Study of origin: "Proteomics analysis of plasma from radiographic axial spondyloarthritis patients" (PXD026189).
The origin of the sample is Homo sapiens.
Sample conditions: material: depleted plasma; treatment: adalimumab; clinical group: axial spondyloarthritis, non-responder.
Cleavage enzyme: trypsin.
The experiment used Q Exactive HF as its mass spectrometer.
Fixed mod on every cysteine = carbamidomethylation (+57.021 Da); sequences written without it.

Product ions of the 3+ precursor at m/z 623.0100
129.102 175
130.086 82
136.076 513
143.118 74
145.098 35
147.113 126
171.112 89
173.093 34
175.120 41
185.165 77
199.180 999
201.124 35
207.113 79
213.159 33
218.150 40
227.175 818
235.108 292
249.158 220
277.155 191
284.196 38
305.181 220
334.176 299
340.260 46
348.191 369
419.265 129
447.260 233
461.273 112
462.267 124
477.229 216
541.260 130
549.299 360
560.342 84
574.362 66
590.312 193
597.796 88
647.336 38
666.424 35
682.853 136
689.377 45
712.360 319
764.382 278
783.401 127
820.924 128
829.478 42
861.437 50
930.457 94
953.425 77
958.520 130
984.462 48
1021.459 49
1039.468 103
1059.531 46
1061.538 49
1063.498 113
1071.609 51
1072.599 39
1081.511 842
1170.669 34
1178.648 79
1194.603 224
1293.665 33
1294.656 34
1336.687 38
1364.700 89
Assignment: LLIYAVLPTGDVIGDSAK with a sodium ion in place of a proton (+21.982 Da); the site is not settled - 90%
Labelled peaks: y1 147.113, y2 218.150, y3 305.181, y5 477.229, y6 590.312, y7 689.377, y10 984.462, y11 1081.511, y11^2+ 541.260, y12 1194.603, y12^2+ 597.796, y13 1293.665, y13^2+ 647.336, y14 1364.700, y14^2+ 682.853, y15^2+ 764.382, y16^2+ 820.924, b2 227.175, b3 340.260, b5 574.362, b11 1178.648, y1-18 129.102, y1-17 130.086, y2-17 201.124, y11-18 1063.498, a2 199.180, internal AV-28 143.118, internal AV 171.112, internal VL-28 185.165, internal YA-28 207.113, internal VL 213.159, internal YA 235.108, internal IY-28 249.158, internal IY 277.155, internal AVL 284.196, internal YAV 334.176, internal IYA 348.191, internal IYAV 447.260, internal LIYA 461.273, imm Y 136.076